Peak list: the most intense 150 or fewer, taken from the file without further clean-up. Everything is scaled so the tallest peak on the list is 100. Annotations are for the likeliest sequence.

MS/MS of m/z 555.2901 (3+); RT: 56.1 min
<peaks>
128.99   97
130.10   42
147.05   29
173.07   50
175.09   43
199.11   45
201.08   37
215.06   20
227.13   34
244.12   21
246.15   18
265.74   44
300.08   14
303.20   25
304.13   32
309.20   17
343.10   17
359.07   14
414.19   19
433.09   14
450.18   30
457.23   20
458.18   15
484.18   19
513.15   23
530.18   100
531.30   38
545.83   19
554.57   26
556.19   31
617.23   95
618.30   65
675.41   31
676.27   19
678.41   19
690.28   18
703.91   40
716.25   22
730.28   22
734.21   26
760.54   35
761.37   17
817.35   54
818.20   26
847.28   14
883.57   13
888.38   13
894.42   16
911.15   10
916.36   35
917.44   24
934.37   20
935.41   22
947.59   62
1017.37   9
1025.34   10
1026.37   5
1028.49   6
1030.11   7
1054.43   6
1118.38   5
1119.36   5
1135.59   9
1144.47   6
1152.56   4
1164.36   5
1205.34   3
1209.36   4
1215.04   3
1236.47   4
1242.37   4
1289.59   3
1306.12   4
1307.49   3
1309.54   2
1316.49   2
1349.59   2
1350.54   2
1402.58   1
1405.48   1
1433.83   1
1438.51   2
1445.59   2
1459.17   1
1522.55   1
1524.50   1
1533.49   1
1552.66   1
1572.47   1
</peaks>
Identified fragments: 175.09 (y1), 265.74 (y4²⁺), 304.13 (y2), 309.20 (y5²⁺), 433.09 (y3), 457.23 (y8-NH3²⁺ or y8-H2O²⁺), 513.15 (y4-NH3), 530.18 (y4), 531.30 (y4+i), 617.23 (y5), 716.25 (b6-H2O), 730.28 (y6), 734.21 (b6), 817.35 (y7), 818.20 (y7+i), 847.28 (b7), 934.37 (b8), 1017.37 (y9)
Candidate: KFLEESLSLSPEER, probability 99%
Mods: none; Molecular formula: C73H118N18O26; Theoretical neutral mass: 1662.8465 Da; Bond coverage: 9 of 13; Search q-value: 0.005; Source protein: Ubiquitin carboxyl-terminal hydrolase (uchl3.L, Q5XHE2); Protein's organism: Xenopus laevis

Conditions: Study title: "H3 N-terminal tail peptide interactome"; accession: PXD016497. Sampled organism(s): Xenopus laevis. Cleavage enzyme: trypsin. Tandem mass spectra were obtained on Orbitrap Fusion by means of HCD fragmentation. Fragment masses are of low resolution, good to about 0.5 m/z.